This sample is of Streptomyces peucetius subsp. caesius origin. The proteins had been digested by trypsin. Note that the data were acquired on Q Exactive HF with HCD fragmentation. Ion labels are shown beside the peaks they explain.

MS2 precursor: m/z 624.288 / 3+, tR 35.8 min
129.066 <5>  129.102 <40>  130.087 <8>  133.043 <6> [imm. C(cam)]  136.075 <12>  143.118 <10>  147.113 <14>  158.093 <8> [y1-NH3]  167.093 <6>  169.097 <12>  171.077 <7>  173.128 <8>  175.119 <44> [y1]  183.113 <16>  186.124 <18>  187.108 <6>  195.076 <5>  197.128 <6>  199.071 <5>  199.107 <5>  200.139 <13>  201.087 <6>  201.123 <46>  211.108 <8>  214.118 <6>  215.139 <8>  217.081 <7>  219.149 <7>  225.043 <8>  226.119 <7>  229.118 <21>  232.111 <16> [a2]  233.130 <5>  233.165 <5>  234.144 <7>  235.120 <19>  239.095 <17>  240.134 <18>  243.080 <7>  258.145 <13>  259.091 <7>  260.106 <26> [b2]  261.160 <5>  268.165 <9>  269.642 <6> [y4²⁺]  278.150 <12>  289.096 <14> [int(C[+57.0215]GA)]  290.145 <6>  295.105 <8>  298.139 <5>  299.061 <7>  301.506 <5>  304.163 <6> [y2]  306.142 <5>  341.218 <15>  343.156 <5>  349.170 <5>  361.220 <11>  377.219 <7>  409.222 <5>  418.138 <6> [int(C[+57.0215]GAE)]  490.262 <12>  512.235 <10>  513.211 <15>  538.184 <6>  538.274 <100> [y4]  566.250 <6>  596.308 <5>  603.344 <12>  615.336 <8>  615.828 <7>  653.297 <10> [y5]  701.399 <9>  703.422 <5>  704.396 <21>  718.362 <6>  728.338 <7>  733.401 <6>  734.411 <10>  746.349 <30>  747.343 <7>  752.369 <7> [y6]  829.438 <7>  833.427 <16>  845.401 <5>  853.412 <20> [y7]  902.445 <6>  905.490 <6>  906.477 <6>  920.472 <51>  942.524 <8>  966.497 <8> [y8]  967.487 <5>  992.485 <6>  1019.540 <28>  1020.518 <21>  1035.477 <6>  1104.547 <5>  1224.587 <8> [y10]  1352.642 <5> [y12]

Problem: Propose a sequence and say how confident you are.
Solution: VC[+57.0215]VC[+57.0215]GAEELTVDPHER
Conf.: near certain
Likely co-fragmented peptide: EVVSETIESVR [z=2] - 229.118 = b2; 361.220 = y3; 490.262 = y4; 603.344 = y5; 704.396 = y6; 920.472 = y8; 1019.540 = y9